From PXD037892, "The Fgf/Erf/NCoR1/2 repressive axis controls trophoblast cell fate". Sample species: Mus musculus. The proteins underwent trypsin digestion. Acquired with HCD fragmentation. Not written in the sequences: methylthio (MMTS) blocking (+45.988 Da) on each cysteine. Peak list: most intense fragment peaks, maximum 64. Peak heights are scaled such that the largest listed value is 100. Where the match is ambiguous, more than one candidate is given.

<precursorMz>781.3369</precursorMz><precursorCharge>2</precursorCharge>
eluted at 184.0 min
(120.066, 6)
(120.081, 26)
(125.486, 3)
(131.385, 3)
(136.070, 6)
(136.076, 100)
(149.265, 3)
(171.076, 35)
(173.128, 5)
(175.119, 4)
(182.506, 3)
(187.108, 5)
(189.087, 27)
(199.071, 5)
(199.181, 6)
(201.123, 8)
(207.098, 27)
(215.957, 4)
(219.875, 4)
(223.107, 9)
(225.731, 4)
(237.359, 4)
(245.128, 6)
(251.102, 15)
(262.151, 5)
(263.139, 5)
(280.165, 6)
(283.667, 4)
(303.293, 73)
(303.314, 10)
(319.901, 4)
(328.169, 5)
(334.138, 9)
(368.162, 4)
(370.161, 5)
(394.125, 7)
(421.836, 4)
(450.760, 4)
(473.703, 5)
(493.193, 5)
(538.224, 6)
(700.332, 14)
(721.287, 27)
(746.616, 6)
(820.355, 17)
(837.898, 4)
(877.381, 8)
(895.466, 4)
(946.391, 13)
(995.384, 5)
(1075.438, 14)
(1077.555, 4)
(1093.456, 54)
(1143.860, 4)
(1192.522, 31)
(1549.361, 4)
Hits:
- VPFCPMVGSEVYST, firm
Monoisotopic mass: 1560.6663 Da; Precursor mass error: -4.5 ppm; Cleavages seen: 8 of 13; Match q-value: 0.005; Taxon: Mus musculus; Neutral mass: 1560.659 Da; Cleavage: one end was not made by the enzyme
Ion assignments: 120.066 [y1], 120.081 [imm F], 136.076 [imm Y], 189.087 [y2-H2O], 207.098 [y2], 223.107 [internal-YS-CO], 245.128 [internal-PF], 251.102 [internal-YS], 263.139 [internal-VY], 328.169 [internal-PMV], 370.161 [y3], 394.125 [internal-PFC], 493.193 [b4], 721.287 [b6], 820.355 [b7], 877.381 [b8], 946.391 [b9-H2O], 1075.438 [b10-H2O], 1093.456 [b10], 1192.522 [b11]